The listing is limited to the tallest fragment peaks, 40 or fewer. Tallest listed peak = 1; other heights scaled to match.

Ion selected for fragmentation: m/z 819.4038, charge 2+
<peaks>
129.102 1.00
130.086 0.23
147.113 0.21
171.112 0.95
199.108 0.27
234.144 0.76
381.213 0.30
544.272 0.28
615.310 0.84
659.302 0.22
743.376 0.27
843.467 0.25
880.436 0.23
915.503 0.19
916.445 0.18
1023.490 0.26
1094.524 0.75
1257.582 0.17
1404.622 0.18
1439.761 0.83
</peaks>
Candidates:
1. TRELDGAHVDYFSK - 99%
Theoretical neutral mass: 1636.7845 Da
Mass error: +5.2 ppm
Explained intensity: 66%
Order not shown by the fragments: T1-D5, G6-A7
Matched peaks: 147.113 y1+, 234.144 y2+, 381.213 y3+, 544.272 y4+, 659.302 y5+, 1023.490 y9+, 615.310 b5+, 743.376 b7+, 880.436 b8+, 1094.524 b10+, 1257.582 b11+, 129.102 y1-H2O+, 130.086 y1-NH3+

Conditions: This sample is of Microbacterium sp. origin. Recorded for this sample: strain: HG3. Proteins were digested with trypsin. Which instrument? Q Exactive HF.